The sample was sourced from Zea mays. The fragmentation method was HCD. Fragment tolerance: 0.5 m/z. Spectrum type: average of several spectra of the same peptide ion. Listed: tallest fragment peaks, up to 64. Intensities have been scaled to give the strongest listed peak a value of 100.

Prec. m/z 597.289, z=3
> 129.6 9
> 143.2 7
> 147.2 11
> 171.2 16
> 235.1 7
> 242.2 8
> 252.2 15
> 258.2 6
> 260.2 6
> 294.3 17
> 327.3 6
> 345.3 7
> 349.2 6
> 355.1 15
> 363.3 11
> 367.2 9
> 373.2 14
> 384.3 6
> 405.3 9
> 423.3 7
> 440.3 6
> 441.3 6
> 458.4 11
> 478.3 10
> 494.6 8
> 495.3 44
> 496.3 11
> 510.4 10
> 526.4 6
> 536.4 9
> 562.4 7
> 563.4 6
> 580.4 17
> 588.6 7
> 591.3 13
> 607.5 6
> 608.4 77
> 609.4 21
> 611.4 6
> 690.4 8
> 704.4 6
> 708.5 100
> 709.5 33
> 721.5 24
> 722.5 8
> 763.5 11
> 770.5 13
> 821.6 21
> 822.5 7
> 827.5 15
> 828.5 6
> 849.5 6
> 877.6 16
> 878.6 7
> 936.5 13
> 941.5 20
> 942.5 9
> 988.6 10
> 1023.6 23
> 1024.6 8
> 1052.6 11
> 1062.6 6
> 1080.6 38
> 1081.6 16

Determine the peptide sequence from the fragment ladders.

The precursor at m/z 597.289, charge 3+, has a neutral mass of 1788.845 Da.

In the y series, reading runs from the C-terminus and begins at water plus a proton (19.018):
y1 147.2: +128.2 = K/Q
y2 294.3: +147.1 = F
y3 423.3: +129.0 = E
y4 536.4: +113.1 = L/I
y? 770.5: +234.1 = a gap of unknown composition
y? 827.5: +57.0 = G
y? 941.5: +114.0 = N
Delta mass, final y ion to intact peptide (MH+): 848.4 = a gap of unknown composition

b series, N-terminal end first, starting from the mass of a proton (1.007):
b2 252.2: +251.2 = a gap (could be H + N, in either order)
b3 367.2: +115.0 = D
b4 495.3: +128.1 = K/Q
b5 608.4: +113.1 = L/I
b6 721.5: +113.1 = L/I
b7 849.5: +128.0 = K/Q

Combined: [gap 251.2]D(K/Q)LL(K/Q)NG[gap 234.1]LEF(K/Q). These steps give only the mass of each gap. Leu and Ile weigh the same, so both are written L.

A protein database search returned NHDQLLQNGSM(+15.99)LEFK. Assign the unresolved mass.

- NH: calculated 251.102, observed 251.2
- SM(+15.99): calculated 234.067, observed 234.1
Total: 1788.846 Da calculated, 1788.845 Da from the precursor.

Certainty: 0.99
Fragment annotation:
ion	m/z
b(5)	608.4
b(4)	495.3
b(6)	721.5
b(5) iso1	609.4
y(8)	941.5
a(5)	580.4
y(2)	294.3
b(2)	252.2
y(7)	827.5
y(6)	770.5
b(4) iso1	496.3
y(9)-NH3	1052.6
y(1)	147.2
b(4)-NH3	478.3
b(3)	367.2
y(3)-H2O or y(7)-H2O++	405.3
y(4)	536.4
y(8) iso1	942.5
b(6) iso1	722.5
b(2)-NH3	235.1
y(3)	423.3
y(9)-H2O++	526.4
b(3)-H2O	349.2
y(7) iso1	828.5
b(6)-NH3	704.4
b(7)	849.5